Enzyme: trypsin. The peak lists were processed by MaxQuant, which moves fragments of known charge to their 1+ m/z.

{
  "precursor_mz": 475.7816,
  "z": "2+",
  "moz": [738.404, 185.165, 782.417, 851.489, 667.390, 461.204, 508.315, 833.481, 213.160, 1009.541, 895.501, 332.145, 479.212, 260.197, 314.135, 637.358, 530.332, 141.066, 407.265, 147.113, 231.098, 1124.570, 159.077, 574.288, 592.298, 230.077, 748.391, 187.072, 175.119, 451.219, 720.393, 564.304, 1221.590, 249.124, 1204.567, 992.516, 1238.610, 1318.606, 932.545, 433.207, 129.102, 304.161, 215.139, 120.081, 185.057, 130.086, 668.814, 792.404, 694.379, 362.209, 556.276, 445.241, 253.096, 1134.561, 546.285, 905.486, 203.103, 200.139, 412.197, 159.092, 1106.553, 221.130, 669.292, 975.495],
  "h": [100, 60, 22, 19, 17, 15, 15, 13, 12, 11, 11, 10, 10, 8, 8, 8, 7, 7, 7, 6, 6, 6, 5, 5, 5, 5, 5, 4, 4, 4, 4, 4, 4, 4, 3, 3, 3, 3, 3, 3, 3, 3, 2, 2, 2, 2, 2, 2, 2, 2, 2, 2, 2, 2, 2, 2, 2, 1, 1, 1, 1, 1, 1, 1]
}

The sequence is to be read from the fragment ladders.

The precursor m/z of 475.7816 at charge 2+ translates to a neutral mass of 949.549 Da.

Stepping through the y ions from the C-terminus, beginning from water plus a proton (19.018):
y1 147.113: +128.095 = K
y2 260.197: +113.084 = L/I
y3 407.265: +147.068 = F
y4 508.315: +101.050 = T
y5 637.358: +129.043 = E
y6 738.404: +101.046 = T
y7 851.489: +113.085 = L/I
Intact peptide (MH+) less the final y ion: 99.07 = V

Matched peptide: VITETFIK. Calculated mass: 949.548 Da. Caveat: nothing in these steps tells L from I.

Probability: 99%
Fragment assignments: 147.113 -> y1+ | 260.197 -> y2+ | 407.265 -> y3+ | 508.315 -> y4+ | 637.358 -> y5+ | 738.404 -> y6+ | 851.489 -> y7+ | 213.160 -> b2+ | 129.102 -> y1-H2O+ | 130.086 -> y1-NH3+ | 720.393 -> y6-H2O+ | 833.481 -> y7-H2O+ | 185.165 -> a2+ | 203.103 -> int(TE-CO) | 215.139 -> int(IT) | 221.130 -> int(TF-CO) | 231.098 -> int(TE) | 249.124 -> int(TF) | 314.135 -> int(TET-H2O) | 332.145 -> int(TET) | 362.209 -> int(TFI) | 479.212 -> int(TETF) | 120.081 -> Imm-F